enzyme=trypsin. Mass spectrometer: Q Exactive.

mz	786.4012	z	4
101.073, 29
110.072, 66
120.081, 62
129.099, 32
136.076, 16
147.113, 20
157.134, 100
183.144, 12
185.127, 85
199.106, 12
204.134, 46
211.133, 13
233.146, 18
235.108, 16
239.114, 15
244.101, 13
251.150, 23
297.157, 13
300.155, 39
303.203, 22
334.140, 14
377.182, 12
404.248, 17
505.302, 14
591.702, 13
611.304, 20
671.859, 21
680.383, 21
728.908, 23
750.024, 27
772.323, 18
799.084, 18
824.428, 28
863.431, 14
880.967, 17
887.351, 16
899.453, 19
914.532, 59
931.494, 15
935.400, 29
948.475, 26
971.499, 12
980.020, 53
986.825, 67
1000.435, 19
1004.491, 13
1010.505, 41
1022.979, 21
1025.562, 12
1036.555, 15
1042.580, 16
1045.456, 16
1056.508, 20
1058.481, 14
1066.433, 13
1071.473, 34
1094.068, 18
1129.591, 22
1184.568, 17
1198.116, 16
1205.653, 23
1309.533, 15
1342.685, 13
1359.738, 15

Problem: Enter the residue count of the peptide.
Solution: 29 residues long.

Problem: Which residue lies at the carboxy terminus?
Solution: Lysine (K)

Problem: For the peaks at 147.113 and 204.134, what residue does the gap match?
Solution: A difference of 57.021 is observed; it matches glycine (G), residue mass 57.021.

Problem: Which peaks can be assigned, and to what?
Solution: 147.113: y1, 204.134: y2, 303.203: y3, 404.248: y4, 505.302: y5, 914.532: y9, 1042.580: y10, 1205.653: y11, 671.859: y12++, 824.428: y15++, 880.967: y16++, 931.494: y17++, 980.020: y18++, 1036.555: y19++, 1094.068: y20++, 1129.591: y21++, 1198.116: y22++, 799.084: y22+++, 899.453: y25+++, 948.475: y26+++, 986.825: y27+++, 1010.505: y28+++, 185.127: b2, 300.155: b3, 1071.473: b10, 1184.568: b11, 1025.562: y10-NH3, 971.499: y18-NH3++, 157.134: a2, 199.106: int. PT, 239.114: int. TH, 297.157: int. QPA, 334.140: int. ADF, 110.072: Imm-H, 120.081: Imm-F, 136.076: Imm-Y

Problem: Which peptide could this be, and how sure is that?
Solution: LADFAETHADLPTLGFTHYQPAQLTTVGK
Conf.: secure, 99%
Other possibilities: none in contention

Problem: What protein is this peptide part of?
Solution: Adenylosuccinate lyase (ADSL, P21265), residues 143 to 171.